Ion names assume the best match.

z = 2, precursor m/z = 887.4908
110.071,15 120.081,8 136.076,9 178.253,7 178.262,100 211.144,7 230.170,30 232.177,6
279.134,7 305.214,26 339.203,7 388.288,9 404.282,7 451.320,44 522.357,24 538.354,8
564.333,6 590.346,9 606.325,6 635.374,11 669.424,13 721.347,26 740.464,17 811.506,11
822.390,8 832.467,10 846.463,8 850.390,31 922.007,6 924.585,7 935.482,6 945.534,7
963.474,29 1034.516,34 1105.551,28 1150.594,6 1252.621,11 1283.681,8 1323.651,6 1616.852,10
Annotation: 451.320 is y1+ +K(+304.21) | 522.357 is y2+ +A | 669.424 is y3+ +F | 740.464 is y4+ +A | 811.506 is y5+ +A | 924.585 is y6+ +L | 1283.681 is y9+ +DDE | 606.325 is b2+ +(+304.21)-WD | 721.347 is b3+ +D | 850.390 is b4+ +E | 963.474 is b5+ +L | 1034.516 is b6+ +A | 1105.551 is b7+ +A | 1252.621 is b8+ +F | 1323.651 is b9+ +A | 935.482 is a5+ | 120.081 is Imm-F | 305.214 is intact tag
Suggested sequence: (+304.21)-WDDELAAFAK(+304.21)
Confidence: firm
Modified residues: a TMTpro tag on the N-terminus and a TMTpro tag on K10 | Formula: C70[13C]14H126N14[15N]4O23 | Calculated mass: 1772.9594 Da | Precursor mass error: +4.3 ppm | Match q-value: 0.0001 | Source protein: Peptidase inhibitor 16 (Pi16, Q9ET66) | Residues: 61-70 | Organism: Mus musculus | Measured neutral mass: 1772.967 Da

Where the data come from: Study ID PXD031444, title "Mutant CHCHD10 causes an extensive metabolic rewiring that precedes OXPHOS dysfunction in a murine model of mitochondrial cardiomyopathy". The specimen is from Mus musculus. Recorded for this sample: material: heart. The digest was prepared with trypsin. The mass spectrometer used was Orbitrap Fusion Lumos, with HCD as the fragmentation method.